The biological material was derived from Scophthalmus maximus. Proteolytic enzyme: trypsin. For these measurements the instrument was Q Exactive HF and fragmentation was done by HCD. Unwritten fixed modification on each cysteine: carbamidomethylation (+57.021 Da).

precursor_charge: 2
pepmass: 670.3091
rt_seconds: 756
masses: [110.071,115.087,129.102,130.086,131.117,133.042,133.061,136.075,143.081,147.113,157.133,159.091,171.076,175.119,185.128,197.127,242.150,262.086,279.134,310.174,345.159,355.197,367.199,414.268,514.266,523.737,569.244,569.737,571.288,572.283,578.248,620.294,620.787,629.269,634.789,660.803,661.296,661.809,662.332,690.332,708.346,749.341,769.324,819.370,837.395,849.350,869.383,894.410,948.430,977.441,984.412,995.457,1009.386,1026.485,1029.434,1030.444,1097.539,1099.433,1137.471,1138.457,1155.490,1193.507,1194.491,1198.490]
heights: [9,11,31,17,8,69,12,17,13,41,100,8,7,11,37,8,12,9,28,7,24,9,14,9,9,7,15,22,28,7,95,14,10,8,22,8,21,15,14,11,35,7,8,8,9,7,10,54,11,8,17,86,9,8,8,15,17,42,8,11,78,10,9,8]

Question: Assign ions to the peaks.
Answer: y1 (147.113), y2 (310.174), y3 (367.199), y4 (514.266), y5 (571.288), y6 (708.346), y7 (837.395), y8 (894.410), y9 (995.457), y10 (1155.490), y10 2+ (578.248), y11 2+ (634.789), b2 (185.128), b3 (345.159), b7 (769.324), b10 (1030.444), b11 (1193.507), y1-H2O (129.102), y1-NH3 (130.086), y9-H2O (977.441), y10-H2O (1137.471), y10-NH3 (1138.457), y10-H2O 2+ (569.244), y10-NH3 2+ (569.737), a2 (157.133), internal CT (262.086), immonium H (110.071), immonium C(cam) (133.042), immonium Y (136.075)

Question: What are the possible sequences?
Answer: ALCTGEHGFGYK, probability 99%

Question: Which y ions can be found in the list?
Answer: y1, y2, y3, y4, y5, y6, y7, y8, y9, y10 and y11.